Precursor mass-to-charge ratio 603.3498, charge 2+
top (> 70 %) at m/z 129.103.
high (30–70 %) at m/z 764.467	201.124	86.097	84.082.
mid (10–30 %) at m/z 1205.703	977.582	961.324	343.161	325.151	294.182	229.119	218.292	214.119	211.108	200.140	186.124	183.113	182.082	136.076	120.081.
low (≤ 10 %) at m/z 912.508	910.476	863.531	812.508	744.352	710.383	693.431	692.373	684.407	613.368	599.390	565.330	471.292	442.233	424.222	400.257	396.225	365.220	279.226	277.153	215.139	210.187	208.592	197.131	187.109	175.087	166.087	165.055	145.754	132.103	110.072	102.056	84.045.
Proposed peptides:
1. EVNVAKSIAKF (0.99)
Modified residues: none
Error: +2.9 ppm
Bond coverage: 8 of 10
Residues whose order the peaks leave open: E1-V2, S7-I8
Identified fragments:
- y1, 166.087
- y2, 294.182
- y3, 365.220
- y5, 565.330
- y6, 693.431
- y7, 764.467
- y8, 863.531
- y9, 977.582
- b2, 229.119
- b3, 343.161
- b4, 442.233
- b9, 912.508
- y2-NH3, 277.153
- b2-H2O, 211.108
- b3-H2O, 325.151
- b4-H2O, 424.222
- b7-H2O, 710.383
- a1, 102.056
- a2, 201.124
- internal VN-CO, 186.124
- internal AK, 200.140
- internal VN, 214.119
- internal AKSI, 400.257
- Imm-E-H2O, 84.045
- Imm-K-NH3, 84.082
- Imm-L/I, 86.097
- Imm-F, 120.081

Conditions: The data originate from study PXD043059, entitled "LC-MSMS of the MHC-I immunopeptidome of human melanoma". The sample material stems from Homo sapiens. Sample details: extract: MHC class I immunoprecipitated peptides. Peptides analyzed as is, no protease digest. Mass spectrometer used: orbitrap.